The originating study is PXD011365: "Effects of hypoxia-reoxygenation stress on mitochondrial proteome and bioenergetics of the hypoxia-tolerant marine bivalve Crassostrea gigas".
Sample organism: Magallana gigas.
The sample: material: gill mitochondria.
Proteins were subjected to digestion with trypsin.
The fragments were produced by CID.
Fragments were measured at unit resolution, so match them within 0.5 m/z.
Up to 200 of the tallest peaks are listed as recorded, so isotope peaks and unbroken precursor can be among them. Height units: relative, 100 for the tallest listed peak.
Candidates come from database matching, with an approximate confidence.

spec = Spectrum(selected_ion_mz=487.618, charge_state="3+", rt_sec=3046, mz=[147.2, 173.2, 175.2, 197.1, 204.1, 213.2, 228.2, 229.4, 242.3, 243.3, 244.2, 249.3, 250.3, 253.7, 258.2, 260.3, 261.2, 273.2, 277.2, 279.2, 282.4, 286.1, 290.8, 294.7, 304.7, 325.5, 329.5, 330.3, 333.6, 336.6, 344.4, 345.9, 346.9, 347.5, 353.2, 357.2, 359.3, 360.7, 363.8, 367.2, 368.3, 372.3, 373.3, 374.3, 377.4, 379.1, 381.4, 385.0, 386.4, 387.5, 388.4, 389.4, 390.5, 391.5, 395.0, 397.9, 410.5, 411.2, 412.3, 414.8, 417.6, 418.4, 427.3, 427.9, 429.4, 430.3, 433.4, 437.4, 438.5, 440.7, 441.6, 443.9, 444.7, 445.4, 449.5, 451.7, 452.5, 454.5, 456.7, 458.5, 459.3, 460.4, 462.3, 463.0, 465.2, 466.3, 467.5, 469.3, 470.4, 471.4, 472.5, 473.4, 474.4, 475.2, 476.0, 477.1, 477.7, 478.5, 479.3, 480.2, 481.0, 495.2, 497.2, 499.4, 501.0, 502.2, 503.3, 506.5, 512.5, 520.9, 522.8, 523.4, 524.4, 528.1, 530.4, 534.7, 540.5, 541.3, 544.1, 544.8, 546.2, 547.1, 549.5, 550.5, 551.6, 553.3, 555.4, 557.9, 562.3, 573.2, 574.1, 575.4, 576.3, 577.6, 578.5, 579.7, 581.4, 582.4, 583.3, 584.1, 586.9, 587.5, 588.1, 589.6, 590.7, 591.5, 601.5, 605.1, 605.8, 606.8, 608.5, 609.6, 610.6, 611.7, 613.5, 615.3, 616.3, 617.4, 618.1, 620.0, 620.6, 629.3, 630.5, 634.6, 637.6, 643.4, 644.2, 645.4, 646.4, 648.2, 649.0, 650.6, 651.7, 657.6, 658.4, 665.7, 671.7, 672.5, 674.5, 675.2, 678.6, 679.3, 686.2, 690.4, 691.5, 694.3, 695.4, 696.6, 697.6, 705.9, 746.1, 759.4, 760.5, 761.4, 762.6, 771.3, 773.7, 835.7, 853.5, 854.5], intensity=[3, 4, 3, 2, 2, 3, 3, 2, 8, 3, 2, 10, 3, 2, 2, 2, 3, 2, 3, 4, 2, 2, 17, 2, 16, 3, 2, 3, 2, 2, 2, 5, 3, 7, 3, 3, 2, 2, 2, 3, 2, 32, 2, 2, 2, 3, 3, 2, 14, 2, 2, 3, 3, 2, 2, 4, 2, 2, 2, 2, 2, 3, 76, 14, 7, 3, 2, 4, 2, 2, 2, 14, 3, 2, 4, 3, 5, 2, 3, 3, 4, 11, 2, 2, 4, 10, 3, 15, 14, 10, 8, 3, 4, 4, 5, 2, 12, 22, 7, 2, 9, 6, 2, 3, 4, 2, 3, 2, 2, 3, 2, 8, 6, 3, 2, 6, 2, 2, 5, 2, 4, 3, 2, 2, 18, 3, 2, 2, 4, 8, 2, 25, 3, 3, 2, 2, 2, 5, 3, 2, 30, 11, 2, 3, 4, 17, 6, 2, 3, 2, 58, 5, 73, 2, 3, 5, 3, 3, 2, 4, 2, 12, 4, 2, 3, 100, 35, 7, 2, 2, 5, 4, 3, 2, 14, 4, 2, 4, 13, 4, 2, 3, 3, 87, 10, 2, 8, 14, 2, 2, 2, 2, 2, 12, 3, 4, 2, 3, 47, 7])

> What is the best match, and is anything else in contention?
1. IKPVGLYDDLTVK (0.99)

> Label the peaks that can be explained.
147.2 y1, 242.3 b2, 304.7 b6++, 386.4 b7++, 427.3 y7++, 443.9 b8++, 460.4 y4, 575.4 y5, 576.3 y5 iso1, 608.5 b6 or b11++, 610.6 y11++, 674.5 y12++, 690.4 y6, 691.5 y6 iso1, 853.5 y7, 854.5 y7 iso1

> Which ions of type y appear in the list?
y1, y4, y5, y6, y7, y11 and y12.